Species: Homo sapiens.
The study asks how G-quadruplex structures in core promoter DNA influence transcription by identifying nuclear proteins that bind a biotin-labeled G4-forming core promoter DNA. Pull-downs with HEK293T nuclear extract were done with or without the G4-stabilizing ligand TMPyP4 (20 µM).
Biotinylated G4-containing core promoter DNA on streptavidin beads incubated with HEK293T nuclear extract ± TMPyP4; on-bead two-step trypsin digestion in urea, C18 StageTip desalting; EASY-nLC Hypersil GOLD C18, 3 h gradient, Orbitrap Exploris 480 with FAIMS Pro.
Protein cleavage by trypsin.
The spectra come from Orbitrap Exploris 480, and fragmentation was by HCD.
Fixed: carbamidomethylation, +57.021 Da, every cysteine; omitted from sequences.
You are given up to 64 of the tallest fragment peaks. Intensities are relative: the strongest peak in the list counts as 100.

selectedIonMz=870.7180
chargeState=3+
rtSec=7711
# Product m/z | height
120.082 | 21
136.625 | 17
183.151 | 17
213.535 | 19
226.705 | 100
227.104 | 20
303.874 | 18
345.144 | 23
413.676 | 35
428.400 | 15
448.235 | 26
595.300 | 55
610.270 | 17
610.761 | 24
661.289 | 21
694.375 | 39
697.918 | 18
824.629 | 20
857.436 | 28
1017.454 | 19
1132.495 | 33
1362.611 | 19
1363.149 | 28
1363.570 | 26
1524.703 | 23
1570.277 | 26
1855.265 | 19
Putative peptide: LPEEEFGHFYTQDCYVFLCR - probable
Formula: C119H164N28O35S2; Share of listed intensity explained: 36%; Bond coverage: 6 of 19; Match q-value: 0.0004; Protein's organism: Homo sapiens; Order not shown by the fragments: L1-Q12, L18-R20
Peak assignments: Imm-F 120.082, a2+ 183.151, int. TQD 345.144, y3+ 448.235, y4+ 595.300, y5+ 694.375, y6+ 857.436, y7+ 1017.454, y8+ 1132.495